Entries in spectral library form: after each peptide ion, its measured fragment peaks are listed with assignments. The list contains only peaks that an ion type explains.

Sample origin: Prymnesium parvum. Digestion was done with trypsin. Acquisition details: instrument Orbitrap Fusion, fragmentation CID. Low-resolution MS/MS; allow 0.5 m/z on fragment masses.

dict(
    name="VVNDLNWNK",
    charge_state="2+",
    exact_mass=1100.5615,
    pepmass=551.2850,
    peak_list={903.4: (100, "y7"), 542.2: (25, "p-18^2"), 171.2: (22, "a2"), 561.3: (22, "y4"), 199.1: (21, "b2"), 789.4: (18, "y6"), 886.5: (16, "y7-17"), 541.3: (15, "b5"), 674.4: (13, "y5"), 428.3: (11, "b4"), 447.2: (8, "y3"), 261.2: (7, "y2"), 955.5: (5, "b8"), 313.1: (5, "b3"), 841.4: (5, "b7"), 887.4: (5, "y7-17 13C")}
)
Confidence: very strong

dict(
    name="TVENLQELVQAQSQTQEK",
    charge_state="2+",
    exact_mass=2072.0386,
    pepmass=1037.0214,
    peak_list={919.4: (100, "y8"), 1047.5: (77, "y9"), 1146.6: (72, "y10"), 927.4: (52, "b8"), 1225.7: (52, "b11"), 1259.6: (50, "y11"), 848.4: (49, "y7"), 720.3: (48, "y6"), 1028.0: (41, "p-18^2"), 1388.7: (33, "y12"), 1154.6: (30, "b10"), 1009.4: (23, "b9-17"), 1026.6: (21, "b9"), 1550.7: (21, "b14-18"), 1516.8: (17, "y13"), 1030.5: (15, "y9-17"), 909.5: (15, "b8-18"), 633.4: (14, "y5"), 505.3: (13, "y4"), 899.5: (12, "a8"), 936.9: (11, "y16^2")}
)
Confidence: very strong

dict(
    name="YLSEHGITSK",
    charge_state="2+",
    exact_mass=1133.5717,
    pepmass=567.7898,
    peak_list={858.4: (100, "y8"), 559.3: (98, "p-18^2"), 249.2: (84, "a2"), 430.2: (65, "y8^2"), 559.8: (46, "p-17^2"), 642.4: (34, "y6"), 277.1: (32, "b2"), 772.5: (28, "a7"), 505.4: (27, "y5"), 800.4: (22, "b7"), 335.2: (19, "y3"), 630.3: (13, "b5"), 841.5: (8, "y8-17"), 364.1: (8, "b3"), 448.3: (7, "y4")}
)
Confidence: very strong

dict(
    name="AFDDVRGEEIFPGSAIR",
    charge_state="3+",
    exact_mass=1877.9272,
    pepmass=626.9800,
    peak_list={600.4: (100, "y6"), 300.7: (25, "y6^2"), 566.8: (25, "b10^2"), 640.3: (20, "b11^2"), 1132.6: (17, "b10"), 747.4: (16, "y7"), 601.3: (15, "y6 13C"), 1279.5: (14, "b11"), 374.2: (13, "y7^2"), 503.3: (13, "y5"), 831.0: (10, "y15^2"), 748.5: (7, "y7 13C"), 1133.6: (5, "b10 13C"), 1019.4: (5, "b9"), 1280.5: (4, "b11 13C"), 510.2: (4, "b9^2"), 688.8: (4, "b12^2"), 359.2: (3, "y3"), 796.3: (2, "b15^2"), 860.6: (2, "y8"), 1020.4: (2, "b9 13C")}
)
Confidence: very strong

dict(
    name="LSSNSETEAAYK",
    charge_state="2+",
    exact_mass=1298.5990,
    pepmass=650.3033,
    peak_list={682.3: (100, "y6"), 310.2: (68, "y2"), 452.3: (68, "y4"), 898.5: (61, "y8"), 1099.6: (57, "y10"), 541.3: (56, "y10-18^2"), 381.2: (54, "y3"), 811.4: (48, "y7"), 201.1: (41, "b2"), 581.3: (35, "y5"), 973.4: (34, "b10-17"), 601.3: (33, "b6-17"), 384.2: (27, "b4-18"), 618.3: (27, "b6"), 902.5: (20, "b9-17"), 271.1: (19, "b3-17"), 270.1: (19, "b3-18"), 472.2: (18, "b5-17"), 402.3: (18, "b4")}
)
Confidence: very strong